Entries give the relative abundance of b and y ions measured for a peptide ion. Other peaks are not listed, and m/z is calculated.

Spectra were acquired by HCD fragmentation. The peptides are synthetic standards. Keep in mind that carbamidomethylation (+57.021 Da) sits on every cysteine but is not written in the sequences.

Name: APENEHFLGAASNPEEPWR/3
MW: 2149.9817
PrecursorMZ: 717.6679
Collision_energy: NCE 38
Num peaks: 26
169.10 7 b2
175.12 21 y1
339.65 3 b6++
361.20 2 y2
407.20 25 y6++
412.18 1 b4
413.18 6 b7++
458.25 58 y3
498.23 22 b9++
533.75 7 b10++
541.23 5 b5
587.29 43 y4
678.28 25 b6
716.34 29 y5
813.39 100 y6
825.35 16 b7
927.43 13 y7
938.44 10 b8
995.46 15 b9
1014.46 16 y8
1066.50 12 b10
1085.50 6 y9
1137.53 4 b11
1156.54 1 y10
1213.56 7 y11
1326.64 2 y12

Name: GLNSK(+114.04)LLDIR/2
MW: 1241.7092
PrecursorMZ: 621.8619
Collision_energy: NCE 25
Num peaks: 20
171.11 11 b2
175.12 19 y1
285.16 12 b3
288.20 100 y2
372.19 6 b4
403.23 42 y3
436.27 2 y6++
479.79 16 y7++
516.31 35 y4
536.81 77 y8++
593.35 21 y9++
614.33 16 b5
629.40 53 y5
727.41 19 b6
840.49 25 b7
871.54 22 y6
955.52 44 b8
958.57 39 y7
1068.60 13 b9
1072.61 18 y8

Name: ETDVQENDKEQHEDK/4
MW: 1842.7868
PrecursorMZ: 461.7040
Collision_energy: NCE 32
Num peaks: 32
147.11 62 y1
231.10 9 b2
262.14 100 y2
264.62 16 y4++
305.15 6 y7+++
328.65 9 y5++
343.49 6 y8+++
346.12 9 b3
381.51 12 y9+++
391.18 44 y3
393.17 16 y6++
424.52 16 y10+++
445.19 6 b4
457.22 69 y7++
467.21 19 y11+++
500.23 19 y12+++
514.74 50 y8++
528.24 66 y4
530.23 6 b9++
538.57 6 y13+++
571.76 94 y9++
572.26 53 y14+++
573.25 9 b5
636.28 97 y10++
656.30 22 y5
700.31 81 y11++
749.84 16 y12++
785.34 50 y6
807.36 9 y13++
913.44 22 y7
1028.46 16 y8
1142.51 9 y9

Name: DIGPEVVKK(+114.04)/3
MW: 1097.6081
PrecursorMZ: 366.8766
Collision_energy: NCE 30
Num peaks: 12
131.08 2 y1++
229.12 51 b2
261.16 61 y1
286.14 3 b3
383.19 28 b4
389.25 100 y2
407.25 72 y6++
435.76 4 y7++
488.32 92 y3
587.39 69 y4
716.43 66 y5
813.48 5 y6

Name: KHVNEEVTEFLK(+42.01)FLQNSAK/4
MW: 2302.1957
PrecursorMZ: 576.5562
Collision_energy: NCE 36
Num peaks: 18
147.11 49 y1
218.15 6 y2
305.18 6 y3
365.23 6 b3
369.18 10 b6++
419.22 27 y4
533.76 27 b9++
547.28 54 y5
607.30 25 b10++
608.32 9 b5
660.37 64 y6
737.36 22 b6
807.44 100 y7
836.43 22 b7
937.47 8 b8
977.54 38 y8
1066.52 58 b9
1213.58 31 b10

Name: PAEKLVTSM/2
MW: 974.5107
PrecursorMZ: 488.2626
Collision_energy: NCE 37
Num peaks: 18
150.06 100 y1
169.10 42 b2
237.09 78 y2
298.14 50 b3
319.70 2 b6++
338.14 7 y3
370.22 1 b7++
413.74 3 b8++
426.23 41 b4
437.21 2 y4
539.32 40 b5
550.29 2 y5
638.39 20 b6
678.39 6 y6
739.43 7 b7
807.43 5 y7
826.47 4 b8
878.47 7 y8

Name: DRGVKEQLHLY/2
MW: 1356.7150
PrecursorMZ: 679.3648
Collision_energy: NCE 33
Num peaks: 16
182.08 4 y1
272.14 4 b2
295.17 6 y2
407.21 1 b7++
428.23 4 b4
432.22 14 y3
463.76 2 b8++
532.29 100 b9++
545.31 2 y4
556.32 3 b5
588.83 47 b10++
621.85 8 y10++
685.36 4 b6
813.42 5 b7
926.51 9 b8
1063.56 2 b9

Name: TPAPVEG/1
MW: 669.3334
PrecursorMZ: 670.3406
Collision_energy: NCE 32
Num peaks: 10
199.11 23 b2
205.08 9 y2
270.14 22 b3
304.15 9 y3
367.20 13 b4
401.20 100 y4
466.27 13 b5
472.24 16 y5
569.29 9 y6
595.31 5 b6